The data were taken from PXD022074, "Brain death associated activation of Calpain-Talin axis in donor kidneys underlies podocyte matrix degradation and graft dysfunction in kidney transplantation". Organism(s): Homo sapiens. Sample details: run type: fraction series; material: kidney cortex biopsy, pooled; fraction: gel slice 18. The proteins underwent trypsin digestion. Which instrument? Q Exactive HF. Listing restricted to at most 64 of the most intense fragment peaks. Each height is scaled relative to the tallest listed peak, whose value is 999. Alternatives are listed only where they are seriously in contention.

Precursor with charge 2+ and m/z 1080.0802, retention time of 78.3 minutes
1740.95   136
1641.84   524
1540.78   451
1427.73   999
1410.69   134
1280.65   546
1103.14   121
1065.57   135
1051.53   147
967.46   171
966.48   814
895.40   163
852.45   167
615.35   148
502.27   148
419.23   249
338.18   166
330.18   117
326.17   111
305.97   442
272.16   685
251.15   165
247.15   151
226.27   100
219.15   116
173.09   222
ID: TAVFVTIFNTVNTSLNVYR (0.99)
PTMs: none | Matched intensity: 64% | Protein match: Complex I assembly factor TIMMDC1, mitochondrial (TIMMDC1, Q9NPL8) | Organism: Homo sapiens | Neutral mass: 2158.146 Da
Peak annotations:
b2 173.09
int VF-CO 219.15
int VF 247.15
b3 272.16
y2 338.18
b4 419.23
y7 852.45
y9 1065.57
y11 1280.65
y12-NH3 1410.69
y12 1427.73
y13 1540.78
y14 1641.84
y15 1740.95